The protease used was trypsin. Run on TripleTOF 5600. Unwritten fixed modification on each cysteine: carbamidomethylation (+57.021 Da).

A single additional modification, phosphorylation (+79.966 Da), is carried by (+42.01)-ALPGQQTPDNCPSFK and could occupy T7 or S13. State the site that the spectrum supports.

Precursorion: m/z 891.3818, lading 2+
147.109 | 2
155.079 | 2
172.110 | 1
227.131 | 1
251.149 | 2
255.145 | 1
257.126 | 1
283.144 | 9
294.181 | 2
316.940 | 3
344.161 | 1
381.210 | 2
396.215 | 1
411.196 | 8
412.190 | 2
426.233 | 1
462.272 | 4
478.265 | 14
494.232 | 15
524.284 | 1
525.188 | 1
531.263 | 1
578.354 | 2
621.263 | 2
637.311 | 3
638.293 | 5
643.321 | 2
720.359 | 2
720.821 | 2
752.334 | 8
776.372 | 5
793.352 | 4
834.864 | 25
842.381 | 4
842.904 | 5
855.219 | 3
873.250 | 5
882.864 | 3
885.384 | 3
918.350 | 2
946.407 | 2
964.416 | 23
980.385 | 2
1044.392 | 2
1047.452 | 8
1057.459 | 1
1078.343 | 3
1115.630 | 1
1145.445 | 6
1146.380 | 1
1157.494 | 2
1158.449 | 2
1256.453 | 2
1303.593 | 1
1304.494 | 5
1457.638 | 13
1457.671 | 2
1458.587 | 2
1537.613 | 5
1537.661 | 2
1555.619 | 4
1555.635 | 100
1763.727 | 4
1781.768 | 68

The site that agrees with y4 at 478.265, y6 at 752.334 and y8 at 964.416 is T7 and not S13. The site is T7, and the peptide is written (+42.01)-ALPGQQT(+79.97)PDNCPSFK.

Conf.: 99%
Labelled peaks:
y2	294.18
b4	381.21
int PGQQ	411.20
y4	478.27
y5-NH3	621.26
y5	638.29
b7-H3PO4	720.36
y6	752.33
y14²⁺	834.86
prec-H3PO4²⁺	842.38
prec-NH3²⁺	882.86
y8-H2O	946.41
y8	964.42
y9-H3PO4	1047.45
y9	1145.45
y10-NH3	1256.45
b11	1304.49
y13-H3PO4	1457.64
y12	1458.59
y13-H2O	1537.61
b14-H3PO4	1537.66
y13	1555.62